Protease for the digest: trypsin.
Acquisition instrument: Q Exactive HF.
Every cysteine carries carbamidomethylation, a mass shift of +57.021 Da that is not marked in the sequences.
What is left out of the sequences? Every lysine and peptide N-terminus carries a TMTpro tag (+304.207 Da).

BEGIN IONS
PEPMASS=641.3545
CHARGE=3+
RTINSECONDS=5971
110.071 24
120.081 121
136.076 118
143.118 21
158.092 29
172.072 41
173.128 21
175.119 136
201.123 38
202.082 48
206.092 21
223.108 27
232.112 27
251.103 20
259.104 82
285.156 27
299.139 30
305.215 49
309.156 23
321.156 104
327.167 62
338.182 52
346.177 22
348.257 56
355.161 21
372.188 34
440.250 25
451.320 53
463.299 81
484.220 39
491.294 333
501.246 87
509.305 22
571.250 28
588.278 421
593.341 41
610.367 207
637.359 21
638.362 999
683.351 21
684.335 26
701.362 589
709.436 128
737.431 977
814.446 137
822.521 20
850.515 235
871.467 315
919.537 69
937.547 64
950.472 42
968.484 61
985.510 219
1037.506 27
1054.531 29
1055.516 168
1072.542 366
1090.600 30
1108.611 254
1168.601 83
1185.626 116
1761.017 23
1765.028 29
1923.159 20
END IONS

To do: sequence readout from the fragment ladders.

The neutral mass of the precursor (m/z 641.3545, 3+) is 1921.042 Da.

For the y series, read from the C-terminus and start from water plus a proton (19.018):
y1 175.119: +156.101 = R
y2 338.182: +163.063 = Y
y3 501.246: +163.064 = Y
y4 588.278: +87.032 = S
y5 701.362: +113.084 = L/I
y6 814.446: +113.084 = L/I
y7 871.467: +57.021 = G
y8 985.510: +114.043 = N
y9 1072.542: +87.032 = S
y10 1185.626: +113.084 = L/I
Going from the last y ion to the whole peptide (MH+): 736.42 = a gap, left open

b series, read from the N-terminus, starting from a proton (1.007):
b1 491.294: +490.287 = W with the terminal +304.21
b2 638.362: +147.068 = F
b3 737.431: +99.069 = V
b4 850.515: +113.084 = L/I
b5 937.547: +87.032 = S
b7 1108.611: +171.064 = a gap (could be G + N, in either order)

Matched peptide: WFVLSNGLLSYYR. Calculated mass: 1921.042 Da. Note that the steps do not separate L from I.

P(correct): 99%
Annotation: y1+ = 175.119; y2+ = 338.182; y3+ = 501.246; y4+ = 588.278; y5+ = 701.362; y6+ = 814.446; y7+ = 871.467; y8+ = 985.510; y9+ = 1072.542; y10+ = 1185.626; b1+ = 491.294; b2+ = 638.362; b3+ = 737.431; b4+ = 850.515; b5+ = 937.547; b7+ = 1108.611; y1-NH3+ = 158.092; y2-NH3+ = 321.156; y3-NH3+ = 484.220; y4-NH3+ = 571.250; y5-H2O+ = 683.351; y5-NH3+ = 684.335; y8-NH3+ = 968.484; y9-H2O+ = 1054.531; y9-NH3+ = 1055.516; y10-NH3+ = 1168.601; b5-H2O+ = 919.537; b7-H2O+ = 1090.600; a1+ = 463.299; a2+ = 610.367; a3+ = 709.436; a4+ = 822.521; int(NG) = 172.072; int(LS-CO) = 173.128; int(LS) = 201.123; int(SN) = 202.082; int(SY-CO) = 223.108; int(SY) = 251.103; int(SNG) = 259.104; int(NGL) = 285.156; int(LSNG) = 372.188; immonium F = 120.081; immonium Y = 136.076; cleaved tag = 305.215